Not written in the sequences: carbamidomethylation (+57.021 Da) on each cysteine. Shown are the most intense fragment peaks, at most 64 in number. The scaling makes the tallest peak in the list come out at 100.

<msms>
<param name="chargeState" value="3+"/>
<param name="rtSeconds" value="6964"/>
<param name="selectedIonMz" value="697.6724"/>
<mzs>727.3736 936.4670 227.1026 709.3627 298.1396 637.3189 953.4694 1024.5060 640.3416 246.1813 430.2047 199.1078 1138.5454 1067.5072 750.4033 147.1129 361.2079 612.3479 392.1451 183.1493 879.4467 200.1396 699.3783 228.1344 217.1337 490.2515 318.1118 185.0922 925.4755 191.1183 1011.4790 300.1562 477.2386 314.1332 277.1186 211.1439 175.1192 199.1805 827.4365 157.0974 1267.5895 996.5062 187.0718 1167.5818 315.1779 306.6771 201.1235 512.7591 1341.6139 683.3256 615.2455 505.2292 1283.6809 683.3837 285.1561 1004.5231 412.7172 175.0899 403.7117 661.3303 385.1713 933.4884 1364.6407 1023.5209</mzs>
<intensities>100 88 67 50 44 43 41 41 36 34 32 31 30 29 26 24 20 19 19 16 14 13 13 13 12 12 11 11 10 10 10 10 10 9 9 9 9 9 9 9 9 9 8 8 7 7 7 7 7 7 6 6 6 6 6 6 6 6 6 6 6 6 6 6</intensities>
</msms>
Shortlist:
* ASRDPLSPEAMGEIFEDVK (very strong, 99%)
Modified residues: none
Chemical formula: C90H143N23O32S
Calculated mass: 2089.9990 Da
Precursor error: -1.7 ppm
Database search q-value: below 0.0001
Protein match: Alanine--glyoxylate aminotransferase 2, mitochondrial (LOC127370292, A0A8C4HAX1)
Observed mass: 2089.995 Da
Residues the ladder does not order: A1-R3, P5-L6
Explained peaks: 147.1129 (y1), 157.0974 (SP-CO internal), 183.1493 (PL-CO internal), 185.0922 (SP internal), 187.0718 (GE internal), 199.1078 (PE-CO internal), 201.1235 (LS internal), 211.1439 (PL internal), 227.1026 (PE internal), 246.1813 (y2), 277.1186 (FE internal), 298.1396 (PEA internal), 300.1562 (GEI internal), 314.1332 (SPE internal), 315.1779 (b3), 318.1118 (MGE internal), 361.2079 (y3), 385.1713 (SPEA internal), 392.1451 (FED internal), 403.7117 (b8-H2O++), 412.7172 (b8++), 430.2047 (b4), 477.2386 (b9++), 490.2515 (y4), 505.2292 (IFED internal), 512.7591 (b10++), 612.3479 (a6), 615.2455 (PEAMGE internal), 637.3189 (y5), 640.3416 (b6), 699.3783 (a7), 709.3627 (b7-H2O), 727.3736 (b7), 750.4033 (y6), 879.4467 (y7), 925.4755 (a9), 936.4670 (y8), 953.4694 (b9), 996.5062 (a10), 1024.5060 (b10), 1067.5072 (y9), 1138.5454 (y10), 1267.5895 (y11), 1341.6139 (b13), 1364.6407 (y12)

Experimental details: Species: Dicentrarchus labrax. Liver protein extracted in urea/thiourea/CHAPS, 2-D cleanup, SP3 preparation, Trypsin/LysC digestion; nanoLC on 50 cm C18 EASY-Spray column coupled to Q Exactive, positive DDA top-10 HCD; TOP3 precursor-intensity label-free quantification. Sample details: material: liver; time: 85 days of feeding. The proteins were cleaved with trypsin. Instrument | Q Exactive.